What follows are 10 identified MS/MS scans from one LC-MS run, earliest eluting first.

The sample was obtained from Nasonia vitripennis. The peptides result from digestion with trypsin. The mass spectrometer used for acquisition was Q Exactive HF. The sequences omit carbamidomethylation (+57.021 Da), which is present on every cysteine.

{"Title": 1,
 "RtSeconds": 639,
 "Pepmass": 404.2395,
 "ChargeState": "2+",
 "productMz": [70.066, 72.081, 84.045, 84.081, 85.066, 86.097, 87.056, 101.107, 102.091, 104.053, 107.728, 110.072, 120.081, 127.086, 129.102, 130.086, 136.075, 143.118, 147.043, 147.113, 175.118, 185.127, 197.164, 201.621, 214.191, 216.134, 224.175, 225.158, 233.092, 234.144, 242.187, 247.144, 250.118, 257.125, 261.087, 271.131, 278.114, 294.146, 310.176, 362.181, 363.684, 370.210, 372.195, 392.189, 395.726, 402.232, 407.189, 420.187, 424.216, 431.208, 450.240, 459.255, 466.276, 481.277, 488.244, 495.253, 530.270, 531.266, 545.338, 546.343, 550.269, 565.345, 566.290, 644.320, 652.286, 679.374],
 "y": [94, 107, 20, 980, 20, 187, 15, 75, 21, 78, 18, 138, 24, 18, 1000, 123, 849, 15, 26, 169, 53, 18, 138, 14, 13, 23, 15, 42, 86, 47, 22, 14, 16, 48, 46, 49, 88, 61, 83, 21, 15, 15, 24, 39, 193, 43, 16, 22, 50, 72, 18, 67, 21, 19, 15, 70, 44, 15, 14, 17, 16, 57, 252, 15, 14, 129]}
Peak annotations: 147.113 y1 +K, 310.176 y2 +Y, 424.216 y3 +N, 495.253 y4 +A, 566.290 y5 +A, 679.374 y6 +L, 242.187 b2 +KL, 129.102 y1-H2O, 130.086 y1-NH3, 407.189 y3-NH3, 224.175 b2-H2O, 225.158 b2-NH3, 481.277 b5-NH3, 101.107 a1, 214.191 a2, 395.726 precursor-NH3++, 257.125 int(AAN), 370.210 int(LAAN), 420.187 int(AANY), 84.081 Imm-K-NH3, 86.097 Imm-L/I, 87.056 Imm-N, 136.075 Imm-Y
Candidate: KLAANYK, probability 99%
Precursor error: -0.7 ppm | Protein: Peptidoglycan-recognition protein (100117452, A0A7M6UDC7) | Organism: Nasonia vitripennis | Neutral mass: 806.464 Da

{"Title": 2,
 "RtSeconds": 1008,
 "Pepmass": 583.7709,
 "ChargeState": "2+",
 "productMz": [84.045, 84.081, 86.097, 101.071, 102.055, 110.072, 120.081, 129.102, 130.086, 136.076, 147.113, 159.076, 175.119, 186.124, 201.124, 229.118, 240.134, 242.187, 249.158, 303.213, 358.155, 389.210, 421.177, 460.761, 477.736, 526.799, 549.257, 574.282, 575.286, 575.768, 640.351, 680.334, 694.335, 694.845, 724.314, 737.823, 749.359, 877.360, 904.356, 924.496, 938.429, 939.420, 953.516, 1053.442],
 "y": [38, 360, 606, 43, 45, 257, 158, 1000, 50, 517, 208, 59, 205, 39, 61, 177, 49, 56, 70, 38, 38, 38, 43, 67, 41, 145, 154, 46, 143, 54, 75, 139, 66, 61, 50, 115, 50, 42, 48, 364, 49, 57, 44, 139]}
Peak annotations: 147.113 y1 +K, 389.210 y3 +NQ, 680.334 y5 +YQ, 938.429 y7 +EE, 1053.442 y8 +D, 229.118 b2 +ID, 358.155 b3 +E, 129.102 y1-H2O, 130.086 y1-NH3, 201.124 a2, 84.045 Imm-E-H2O, 84.081 Imm-K-NH3, 86.097 Imm-L/I, 101.071 Imm-Q, 102.055 Imm-E, 136.076 Imm-Y
Candidate: IDEEYQNQK, probability 99%
Precursor error: +1.8 ppm | Protein: alpha-1,2-Mannosidase (A0A7M7GBD6) | Organism: Nasonia vitripennis | Neutral mass: 1165.527 Da

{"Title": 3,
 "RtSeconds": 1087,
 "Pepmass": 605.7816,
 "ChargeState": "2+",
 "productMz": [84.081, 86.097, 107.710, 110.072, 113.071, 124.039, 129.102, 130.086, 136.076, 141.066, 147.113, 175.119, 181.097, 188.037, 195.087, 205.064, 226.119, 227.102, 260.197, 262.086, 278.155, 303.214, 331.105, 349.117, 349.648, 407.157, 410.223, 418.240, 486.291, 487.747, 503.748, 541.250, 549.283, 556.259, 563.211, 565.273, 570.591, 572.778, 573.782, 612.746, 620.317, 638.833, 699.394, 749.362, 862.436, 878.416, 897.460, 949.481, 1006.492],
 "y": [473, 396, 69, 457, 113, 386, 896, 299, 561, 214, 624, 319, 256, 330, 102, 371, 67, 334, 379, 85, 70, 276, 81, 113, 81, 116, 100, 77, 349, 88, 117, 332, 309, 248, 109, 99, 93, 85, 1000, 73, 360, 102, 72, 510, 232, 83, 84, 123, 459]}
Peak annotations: 147.113 y1 +K, 303.214 y2 +R, 418.240 y3 +D, 549.283 y4 +M, 620.317 y5 +A, 749.362 y6 +E, 862.436 y7 +I, 949.481 y8 +S, 1006.492 y9 +G, 503.748 y9++, 205.064 b2 +GM(+15.99), 262.086 b3 +G, 349.117 b4 +S, 129.102 y1-H2O, 130.086 y1-NH3, 141.066 b2-CH4SO, 331.105 b4-H2O, 573.782 precursor-CH4SO++, 84.081 Imm-K-NH3, 86.097 Imm-L/I
Candidate: GM(+15.99)GSIEAMDRK, probability 99%
Precursor error: +0.4 ppm | Protein: Inosine-5'-monophosphate dehydrogenase (A0A7M7T9R4) | Organism: Nasonia vitripennis | Neutral mass: 1209.549 Da

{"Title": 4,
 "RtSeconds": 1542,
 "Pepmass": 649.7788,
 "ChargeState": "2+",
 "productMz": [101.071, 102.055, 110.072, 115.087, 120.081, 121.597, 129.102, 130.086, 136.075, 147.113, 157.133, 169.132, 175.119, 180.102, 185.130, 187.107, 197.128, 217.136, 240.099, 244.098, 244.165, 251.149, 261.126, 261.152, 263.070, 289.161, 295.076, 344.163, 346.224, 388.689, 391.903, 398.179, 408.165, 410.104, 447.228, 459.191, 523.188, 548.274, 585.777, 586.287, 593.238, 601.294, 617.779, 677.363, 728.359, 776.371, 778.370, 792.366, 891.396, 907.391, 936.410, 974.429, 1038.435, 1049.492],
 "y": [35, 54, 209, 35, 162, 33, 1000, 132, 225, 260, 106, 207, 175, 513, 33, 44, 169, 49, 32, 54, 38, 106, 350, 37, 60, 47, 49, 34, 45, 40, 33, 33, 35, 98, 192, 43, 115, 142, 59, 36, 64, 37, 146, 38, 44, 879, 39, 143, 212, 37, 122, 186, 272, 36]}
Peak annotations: 175.119 y1 +R, 289.161 y2 +N, 447.228 y4 +GT, 548.274 y5 +T, 776.371 y7 +PM, 388.689 y7++, 891.396 y8 +D, 1038.435 y9 +M(+15.99), 593.238 y10++ +M(+15.99), 261.126 b2 +LM(+15.99), 408.165 b3 +M(+15.99), 523.188 b4 +D, 974.429 y9-CH4SO, 197.128 b2-CH4SO, 344.163 b3-CH4SO, 459.191 b4-CH4SO, 617.779 precursor-CH4SO++, 410.104 int(M(+15.99)M(+15.99)D)
Candidate: LM(+15.99)M(+15.99)DPMTGTNR, probability 99%
Precursor error: -2.6 ppm | Neutral mass: 1297.543 Da

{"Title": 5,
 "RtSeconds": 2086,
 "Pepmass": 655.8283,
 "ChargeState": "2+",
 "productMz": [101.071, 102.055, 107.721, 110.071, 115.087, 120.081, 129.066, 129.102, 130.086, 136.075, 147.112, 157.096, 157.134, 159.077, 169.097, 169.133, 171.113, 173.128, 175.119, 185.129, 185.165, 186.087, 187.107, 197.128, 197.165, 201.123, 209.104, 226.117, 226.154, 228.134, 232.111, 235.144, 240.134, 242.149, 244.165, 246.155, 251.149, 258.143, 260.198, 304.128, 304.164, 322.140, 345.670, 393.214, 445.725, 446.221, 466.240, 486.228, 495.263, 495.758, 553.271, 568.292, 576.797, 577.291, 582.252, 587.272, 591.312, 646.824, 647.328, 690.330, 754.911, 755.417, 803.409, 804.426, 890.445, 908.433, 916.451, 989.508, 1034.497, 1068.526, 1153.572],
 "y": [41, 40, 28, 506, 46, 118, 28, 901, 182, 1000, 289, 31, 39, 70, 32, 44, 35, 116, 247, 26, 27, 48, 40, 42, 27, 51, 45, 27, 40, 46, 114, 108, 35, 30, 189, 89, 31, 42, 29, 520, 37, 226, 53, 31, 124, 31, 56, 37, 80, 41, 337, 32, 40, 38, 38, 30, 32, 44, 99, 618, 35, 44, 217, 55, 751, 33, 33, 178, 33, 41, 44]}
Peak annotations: 175.119 y1 +R, 466.240 y4 +SGF, 553.271 y5 +S, 690.330 y6 +H, 345.670 y6++, 803.409 y7 +I, 890.445 y8 +S, 445.725 y8++, 989.508 y9 +V, 495.263 y9++, 576.797 y10++ +Y, 159.077 b2 +GT, 322.140 b3 +Y, 304.128 b3-H2O, 486.228 b10-H2O++, 646.824 precursor-H2O++, 169.097 int(VS-H2O), 173.128 int(SI-CO), 187.107 int(VS), 201.123 int(SI), 251.149 int(IH), 110.071 Imm-H, 120.081 Imm-F, 136.075 Imm-Y
Candidate: GTYVSIHSSGFR, probability 99%
Precursor error: +0.4 ppm | Neutral mass: 1309.642 Da

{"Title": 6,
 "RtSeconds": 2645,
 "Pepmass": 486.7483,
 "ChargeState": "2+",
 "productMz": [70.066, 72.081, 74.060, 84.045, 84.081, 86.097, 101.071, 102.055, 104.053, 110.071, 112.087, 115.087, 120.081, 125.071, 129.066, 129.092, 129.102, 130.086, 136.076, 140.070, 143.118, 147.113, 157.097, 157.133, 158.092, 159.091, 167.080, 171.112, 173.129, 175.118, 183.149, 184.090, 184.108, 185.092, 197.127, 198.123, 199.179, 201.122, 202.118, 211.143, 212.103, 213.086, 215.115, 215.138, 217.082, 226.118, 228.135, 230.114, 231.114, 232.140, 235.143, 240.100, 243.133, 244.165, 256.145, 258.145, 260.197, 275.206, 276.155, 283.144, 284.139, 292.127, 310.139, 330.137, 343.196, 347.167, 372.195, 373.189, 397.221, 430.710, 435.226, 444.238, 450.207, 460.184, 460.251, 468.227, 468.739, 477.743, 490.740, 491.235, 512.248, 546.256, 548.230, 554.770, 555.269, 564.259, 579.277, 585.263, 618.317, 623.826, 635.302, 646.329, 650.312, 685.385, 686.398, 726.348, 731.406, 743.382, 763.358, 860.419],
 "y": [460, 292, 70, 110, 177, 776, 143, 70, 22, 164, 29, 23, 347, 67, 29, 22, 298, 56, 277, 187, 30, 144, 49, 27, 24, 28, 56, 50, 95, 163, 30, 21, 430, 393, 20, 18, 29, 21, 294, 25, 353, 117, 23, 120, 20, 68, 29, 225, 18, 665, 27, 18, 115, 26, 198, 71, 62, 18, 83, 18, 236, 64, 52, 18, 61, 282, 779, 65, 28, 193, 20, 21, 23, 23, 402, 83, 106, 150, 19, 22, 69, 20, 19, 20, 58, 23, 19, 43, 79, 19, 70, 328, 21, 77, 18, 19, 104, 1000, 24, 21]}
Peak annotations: 175.118 y1 +R, 232.140 y2 +G, 347.167 y3 +D, 460.251 y4 +L, 646.329 y5 +W, 743.382 y6 +P, 372.195 y6++, 230.114 b2 +QT, 158.092 y1-NH3, 215.115 y2-NH3, 330.137 y3-NH3, 212.103 b2-H2O, 213.086 b2-NH3, 310.139 b3-NH3, 101.071 a1, 202.118 a2, 477.743 precursor-H2O++, 256.145 int(PW-CO), 284.139 int(PW), 397.221 int(PWL), 512.248 int(PWLD), 70.066 Imm-P, 74.060 Imm-T, 84.045 Imm-Q-NH3, 86.097 Imm-L/I, 112.087 Imm-R-NH3, 159.091 Imm-W
Candidate: QTPWLDGR, probability 99%
Precursor error: -0.4 ppm | Protein: Peptidyl-prolyl cis-trans isomerase (A0A7M7GIP1) | Organism: Nasonia vitripennis | Neutral mass: 971.482 Da

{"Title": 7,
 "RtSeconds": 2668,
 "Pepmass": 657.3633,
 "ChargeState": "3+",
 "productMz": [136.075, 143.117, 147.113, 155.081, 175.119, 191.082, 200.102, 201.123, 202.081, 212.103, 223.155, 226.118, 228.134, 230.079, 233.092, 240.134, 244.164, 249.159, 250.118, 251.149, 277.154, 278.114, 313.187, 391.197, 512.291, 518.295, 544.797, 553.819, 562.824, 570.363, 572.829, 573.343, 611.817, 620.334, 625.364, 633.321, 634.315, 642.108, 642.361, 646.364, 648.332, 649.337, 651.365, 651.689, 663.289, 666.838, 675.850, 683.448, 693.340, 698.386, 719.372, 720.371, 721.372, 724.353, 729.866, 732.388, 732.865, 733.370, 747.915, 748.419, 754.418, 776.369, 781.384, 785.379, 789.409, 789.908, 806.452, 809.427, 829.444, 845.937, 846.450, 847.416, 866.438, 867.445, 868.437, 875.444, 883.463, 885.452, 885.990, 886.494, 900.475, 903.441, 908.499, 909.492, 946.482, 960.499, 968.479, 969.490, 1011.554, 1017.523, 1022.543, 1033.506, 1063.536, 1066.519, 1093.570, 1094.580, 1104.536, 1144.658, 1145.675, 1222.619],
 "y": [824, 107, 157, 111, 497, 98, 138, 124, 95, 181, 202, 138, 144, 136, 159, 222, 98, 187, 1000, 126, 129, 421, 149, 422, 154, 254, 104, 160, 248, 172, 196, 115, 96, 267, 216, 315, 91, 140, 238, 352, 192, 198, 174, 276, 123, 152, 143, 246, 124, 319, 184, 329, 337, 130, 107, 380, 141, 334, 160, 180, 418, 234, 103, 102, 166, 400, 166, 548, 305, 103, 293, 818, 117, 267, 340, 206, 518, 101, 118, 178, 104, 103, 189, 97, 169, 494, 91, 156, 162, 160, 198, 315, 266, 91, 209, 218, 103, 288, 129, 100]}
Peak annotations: 175.119 y1 +R, 806.452 y7, 1144.658 y10 +PQL, 572.829 y10++, 698.386 y13++ +GGH, 747.915 y14++ +V, 829.444 y15++ +Y, 885.990 y16++ +I, 200.102 b2 +QA, 313.187 b3 +I, 1033.506 b10-H2O, 651.365 precursor-H2O+++, 651.689 precursor-NH3+++, 136.075 Imm-Y, 748.419 y14++ iso1, 886.494 y16++ iso1
Candidate: QAIYVGGHPQLHLGQPVR, probability 85%; other, probability 15%
Precursor error: +1.8 ppm | Protein: Laminin subunit alpha (A0A7M7Q8R6) | Organism: Nasonia vitripennis | Neutral mass: 1969.068 Da
Probable second peptide in the scan: NYILDQQANVYGSAQKR, charge 3, m/z 656.67; its peaks: 278.114 b2, 391.197 b3, 646.364 y6, 809.427 y7, 1093.570 y10

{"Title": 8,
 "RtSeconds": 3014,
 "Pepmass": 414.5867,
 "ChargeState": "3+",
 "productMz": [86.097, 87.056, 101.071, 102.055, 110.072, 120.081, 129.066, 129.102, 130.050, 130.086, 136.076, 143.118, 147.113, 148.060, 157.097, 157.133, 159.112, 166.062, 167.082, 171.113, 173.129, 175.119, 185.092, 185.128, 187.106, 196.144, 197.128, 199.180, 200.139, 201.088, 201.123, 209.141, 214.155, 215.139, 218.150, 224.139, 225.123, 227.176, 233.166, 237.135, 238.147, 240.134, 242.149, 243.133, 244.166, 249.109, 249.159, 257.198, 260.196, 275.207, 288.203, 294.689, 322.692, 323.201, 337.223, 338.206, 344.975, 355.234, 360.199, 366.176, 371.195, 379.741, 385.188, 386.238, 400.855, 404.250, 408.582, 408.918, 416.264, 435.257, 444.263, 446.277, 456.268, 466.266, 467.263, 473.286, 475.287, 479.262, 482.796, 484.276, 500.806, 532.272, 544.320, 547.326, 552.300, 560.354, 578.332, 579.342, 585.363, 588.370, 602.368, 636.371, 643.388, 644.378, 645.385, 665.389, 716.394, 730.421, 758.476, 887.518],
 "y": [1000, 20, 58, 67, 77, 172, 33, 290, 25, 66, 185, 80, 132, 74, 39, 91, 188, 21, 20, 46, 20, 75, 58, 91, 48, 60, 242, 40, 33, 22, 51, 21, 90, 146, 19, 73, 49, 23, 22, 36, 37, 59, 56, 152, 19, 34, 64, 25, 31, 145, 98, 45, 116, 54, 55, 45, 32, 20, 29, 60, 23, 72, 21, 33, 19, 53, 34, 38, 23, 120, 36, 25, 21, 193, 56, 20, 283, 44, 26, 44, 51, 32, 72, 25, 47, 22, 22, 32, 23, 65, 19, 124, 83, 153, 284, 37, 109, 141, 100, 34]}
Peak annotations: 147.113 y1 +K, 275.207 y2 +K, 404.250 y3 +E, 475.287 y4 +A, 238.147 y4++, 588.370 y5 +L, 294.689 y5++, 323.201 y6++ +G, 758.476 y7 +L, 379.741 y7++, 887.518 y8 +E, 444.263 y8++, 500.806 y9++ +L, 242.149 b2 +QL, 355.234 b3 +L, 484.276 b4 +E, 129.102 y1-H2O, 130.086 y1-NH3, 257.198 y2-H2O, 386.238 y3-H2O, 435.257 y8-H2O++, 224.139 b2-H2O, 225.123 b2-NH3, 337.223 b3-H2O, 338.206 b3-NH3, 466.266 b4-H2O, 636.371 b6-H2O, 101.071 a1, 214.155 a2, 408.582 precursor-H2O+++, 143.118 int(LG-CO), 157.133 int(LA-CO), 171.113 int(LG), 185.128 int(LA), 199.180 int(LL-CO), 201.088 int(AE), 215.139 int(LE-CO), 227.176 int(LL), 243.133 int(LE), 371.195 int(GLAE), 86.097 Imm-L/I, 102.055 Imm-E, 408.918 precursor-H2O+++ iso1
Candidate: QLLELGLAEKK, probability 99%
Precursor error: -0.7 ppm | Protein: Peptidoglycan-recognition protein (100117452, A0A7M6UDC7) | Organism: Nasonia vitripennis | Neutral mass: 1240.738 Da

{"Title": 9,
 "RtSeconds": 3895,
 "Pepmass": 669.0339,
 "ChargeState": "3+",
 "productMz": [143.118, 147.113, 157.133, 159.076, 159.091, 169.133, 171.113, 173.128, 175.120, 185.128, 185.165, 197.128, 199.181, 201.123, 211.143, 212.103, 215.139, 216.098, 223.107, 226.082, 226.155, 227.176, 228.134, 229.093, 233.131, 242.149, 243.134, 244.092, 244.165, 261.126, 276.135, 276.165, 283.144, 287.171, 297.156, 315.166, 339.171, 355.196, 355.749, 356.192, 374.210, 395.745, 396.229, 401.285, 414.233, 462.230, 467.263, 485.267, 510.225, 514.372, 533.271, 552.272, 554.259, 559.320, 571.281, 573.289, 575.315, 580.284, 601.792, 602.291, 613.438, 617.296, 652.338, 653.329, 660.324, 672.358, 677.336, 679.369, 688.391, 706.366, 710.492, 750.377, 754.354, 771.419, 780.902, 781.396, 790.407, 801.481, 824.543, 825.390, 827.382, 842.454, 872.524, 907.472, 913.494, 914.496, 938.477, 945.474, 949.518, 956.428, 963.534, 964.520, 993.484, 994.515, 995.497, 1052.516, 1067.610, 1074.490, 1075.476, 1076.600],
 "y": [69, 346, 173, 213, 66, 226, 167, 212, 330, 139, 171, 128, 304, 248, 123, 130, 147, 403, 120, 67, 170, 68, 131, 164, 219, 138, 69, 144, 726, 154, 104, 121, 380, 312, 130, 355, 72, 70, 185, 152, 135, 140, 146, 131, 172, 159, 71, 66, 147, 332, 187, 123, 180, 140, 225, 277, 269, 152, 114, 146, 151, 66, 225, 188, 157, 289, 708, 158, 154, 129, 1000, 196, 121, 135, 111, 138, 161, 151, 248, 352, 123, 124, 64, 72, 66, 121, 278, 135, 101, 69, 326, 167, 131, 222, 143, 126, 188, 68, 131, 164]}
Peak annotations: 175.120 y1 +R, 401.285 y3 +II, 514.372 y4 +I, 613.438 y5 +V, 710.492 y6 +P, 355.749 y6++, 824.543 y7 +N, 1067.610 y9 +NE, 754.354 b6, 825.390 b7 +A, 938.477 b8 +I, 1052.516 b9 +N, 907.472 b16-NH3++
Candidate: KHEIMDAINENPVIIIR, probability 99%
Precursor error: -1.4 ppm | Neutral mass: 2004.080 Da

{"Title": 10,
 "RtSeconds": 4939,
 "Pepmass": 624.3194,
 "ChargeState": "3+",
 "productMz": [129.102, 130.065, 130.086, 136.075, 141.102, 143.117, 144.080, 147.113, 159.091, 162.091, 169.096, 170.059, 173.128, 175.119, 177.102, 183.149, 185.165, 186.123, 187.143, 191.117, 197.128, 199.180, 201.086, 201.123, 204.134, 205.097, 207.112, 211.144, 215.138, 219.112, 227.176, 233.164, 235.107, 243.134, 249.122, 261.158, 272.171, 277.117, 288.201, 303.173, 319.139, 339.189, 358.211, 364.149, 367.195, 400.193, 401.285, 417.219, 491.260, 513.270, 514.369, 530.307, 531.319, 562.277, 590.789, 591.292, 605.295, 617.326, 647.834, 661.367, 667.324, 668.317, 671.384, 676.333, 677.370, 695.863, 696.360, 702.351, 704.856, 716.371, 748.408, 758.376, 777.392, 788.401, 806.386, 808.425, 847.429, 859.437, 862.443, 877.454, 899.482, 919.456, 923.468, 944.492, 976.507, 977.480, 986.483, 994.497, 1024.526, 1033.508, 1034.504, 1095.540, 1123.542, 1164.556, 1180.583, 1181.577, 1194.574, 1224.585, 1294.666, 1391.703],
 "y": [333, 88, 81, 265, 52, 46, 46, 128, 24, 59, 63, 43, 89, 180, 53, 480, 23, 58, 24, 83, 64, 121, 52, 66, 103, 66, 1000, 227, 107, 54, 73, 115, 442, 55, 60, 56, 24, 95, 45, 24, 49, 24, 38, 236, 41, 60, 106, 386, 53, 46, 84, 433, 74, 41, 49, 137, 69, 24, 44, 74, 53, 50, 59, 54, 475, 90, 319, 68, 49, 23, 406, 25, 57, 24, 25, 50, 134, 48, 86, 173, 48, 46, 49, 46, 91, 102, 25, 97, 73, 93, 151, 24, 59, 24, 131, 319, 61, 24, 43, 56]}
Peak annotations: 175.119 y1 +R, 303.173 y2 +Q, 417.219 y3 +N, 530.307 y4 +I, 677.370 y5 +F, 339.189 y5++, 748.408 y6 +A, 877.454 y7 +E, 1024.526 y8 +F, 1224.585 y10 +EA, 862.443 y15++, 205.097 b2 +FG, 319.139 b3 +N, 847.429 b8, 994.497 b9 +F, 1123.542 b10 +E, 562.277 b10++, 1194.574 b11 +A, 400.193 y3-NH3, 513.270 y4-NH3, 859.437 y7-H2O, 758.376 b7-H2O, 977.480 b9-NH3, 177.102 a2, 1095.540 a10
Candidate: FGNSLKEAFEAFINQR, probability 99%
Precursor error: -0.5 ppm | Protein: Cullin-4A (100119803, A0A7M7LJA9) | Organism: Nasonia vitripennis | Neutral mass: 1869.936 Da